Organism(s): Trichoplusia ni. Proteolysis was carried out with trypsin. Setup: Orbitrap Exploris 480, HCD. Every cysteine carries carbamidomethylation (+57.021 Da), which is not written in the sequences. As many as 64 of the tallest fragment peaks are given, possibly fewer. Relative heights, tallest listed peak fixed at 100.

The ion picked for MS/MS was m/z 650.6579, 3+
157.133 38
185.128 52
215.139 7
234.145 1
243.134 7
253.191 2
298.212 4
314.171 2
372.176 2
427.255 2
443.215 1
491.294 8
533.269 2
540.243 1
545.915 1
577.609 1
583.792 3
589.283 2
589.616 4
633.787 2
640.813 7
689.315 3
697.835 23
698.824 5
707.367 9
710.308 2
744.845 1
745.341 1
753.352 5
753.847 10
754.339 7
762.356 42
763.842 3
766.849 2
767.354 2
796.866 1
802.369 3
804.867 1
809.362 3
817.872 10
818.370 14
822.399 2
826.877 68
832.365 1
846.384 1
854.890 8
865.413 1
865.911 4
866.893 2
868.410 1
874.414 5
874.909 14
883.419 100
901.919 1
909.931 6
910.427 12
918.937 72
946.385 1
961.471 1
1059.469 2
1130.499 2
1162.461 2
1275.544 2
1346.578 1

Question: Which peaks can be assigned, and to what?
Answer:
  234.145 y2
  491.294 y4
  707.367 y6
  822.399 y7
  533.269 y9 2+
  583.792 y10 2+
  640.813 y11 2+
  697.835 y12 2+
  762.356 y13 2+
  826.877 y14 2+
  883.419 y15 2+
  589.283 y15 3+
  918.937 y16 2+
  185.128 b2
  298.212 b3
  427.255 b4
  961.471 y8-NH3
  689.315 y12-NH3 2+
  753.352 y13-H2O 2+
  753.847 y13-NH3 2+
  817.872 y14-H2O 2+
  818.370 y14-NH3 2+
  874.414 y15-H2O 2+
  874.909 y15-NH3 2+
  909.931 y16-H2O 2+
  910.427 y16-NH3 2+
  767.354 b7-NH3
  868.410 b8-NH3
  157.133 a2
  215.139 internal LE-CO
  243.134 internal LE
  314.171 internal ALE
  372.176 internal LEE
  443.215 internal ALEE

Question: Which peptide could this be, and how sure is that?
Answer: IALEENNTSRDSETRSK - confident